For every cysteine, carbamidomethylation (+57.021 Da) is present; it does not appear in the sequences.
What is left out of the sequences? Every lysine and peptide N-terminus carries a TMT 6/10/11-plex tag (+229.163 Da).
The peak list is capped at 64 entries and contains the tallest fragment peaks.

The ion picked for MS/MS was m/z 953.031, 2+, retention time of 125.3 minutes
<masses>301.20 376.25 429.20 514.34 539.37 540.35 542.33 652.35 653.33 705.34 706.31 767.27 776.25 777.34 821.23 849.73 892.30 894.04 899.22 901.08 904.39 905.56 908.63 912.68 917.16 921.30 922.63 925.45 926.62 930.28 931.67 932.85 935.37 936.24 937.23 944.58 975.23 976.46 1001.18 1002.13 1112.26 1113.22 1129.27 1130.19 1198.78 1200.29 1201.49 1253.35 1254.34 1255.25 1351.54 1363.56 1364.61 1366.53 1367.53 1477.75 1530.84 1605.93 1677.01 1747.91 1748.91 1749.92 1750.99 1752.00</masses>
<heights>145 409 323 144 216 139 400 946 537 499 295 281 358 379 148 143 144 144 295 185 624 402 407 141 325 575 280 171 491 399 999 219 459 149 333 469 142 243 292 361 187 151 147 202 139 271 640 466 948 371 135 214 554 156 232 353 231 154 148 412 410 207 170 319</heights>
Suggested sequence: AQLYAQAYDLYK
Certainty: firm, 99%
Close rivals: -
PTMs: only the fixed ones
Chemical formula: C84[13C]8H139N17[15N]2O24
Theoretical neutral mass: 1904.0449 Da
Intensity explained: 31%
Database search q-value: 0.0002
Source protein: Protein O-mannosyl-transferase TMEM260 (TMEM260, Q9NX78)
Residues whose order the peaks leave open: none
Peak annotations:
301.20: b1
376.25: y1
429.20: b2
514.34: a3
539.37: y2
542.33: b3
652.35: y3
705.34: b4
706.31: b4 13C
767.27: y4
776.25: b5
904.39: b6
905.56: b6 13C
930.28: y5
975.23: b7
1253.35: b9
1363.56: y9
1366.53: b10

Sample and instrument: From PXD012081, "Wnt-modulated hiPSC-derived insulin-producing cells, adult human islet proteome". Sample organism: Homo sapiens. Sample details: run type: fraction series; material: hiPSC-derived pancreatic endocrine cells and adult pancreatic islets (mixed in TMT pool); extract: basic pH reversed-phase peptide fraction. Protease for the digest: trypsin. The spectra come from Orbitrap Fusion, and fragmentation was by CID. Fragments were measured at unit resolution, so match them within 0.5 m/z.